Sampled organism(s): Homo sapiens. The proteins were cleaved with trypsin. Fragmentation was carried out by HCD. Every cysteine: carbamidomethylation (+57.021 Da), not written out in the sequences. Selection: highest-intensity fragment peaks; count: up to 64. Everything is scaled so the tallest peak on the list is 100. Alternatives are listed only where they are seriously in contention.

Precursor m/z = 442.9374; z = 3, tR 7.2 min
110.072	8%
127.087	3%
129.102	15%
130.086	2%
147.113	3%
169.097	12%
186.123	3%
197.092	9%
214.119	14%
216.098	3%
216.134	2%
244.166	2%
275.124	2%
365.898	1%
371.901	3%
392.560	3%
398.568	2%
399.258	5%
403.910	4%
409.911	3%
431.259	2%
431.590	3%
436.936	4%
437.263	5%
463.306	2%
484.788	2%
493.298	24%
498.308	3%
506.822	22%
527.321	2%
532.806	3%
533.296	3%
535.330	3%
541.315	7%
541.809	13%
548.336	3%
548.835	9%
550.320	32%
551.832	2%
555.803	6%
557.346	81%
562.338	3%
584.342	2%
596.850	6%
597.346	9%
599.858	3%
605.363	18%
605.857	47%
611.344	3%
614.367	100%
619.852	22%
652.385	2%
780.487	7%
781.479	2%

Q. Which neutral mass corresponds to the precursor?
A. The neutral mass is 1325.790 Da, from (m/z − 1.00728) × 3.

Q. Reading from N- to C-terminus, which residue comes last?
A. Lysine [K].

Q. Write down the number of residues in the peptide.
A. A total of 12 residues.

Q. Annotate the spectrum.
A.
147.11  y1
399.26  y7++
463.31  y8++
506.82  y9++
557.35  y10++
371.90  y10+++
614.37  y11++
409.91  y11+++
214.12  b2
129.10  y1-H2O
130.09  y1-NH3
780.49  y7-NH3
498.31  y9-NH3++
548.34  y10-H2O++
548.84  y10-NH3++
605.36  y11-H2O++
605.86  y11-NH3++
197.09  b2-NH3
186.12  a2
436.94  p-H2O+++
437.26  p-NH3+++
216.10  internal NT
216.13  internal SK

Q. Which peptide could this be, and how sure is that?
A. VNTSKPRGRIAK
Certainty: 99%
Could also be: -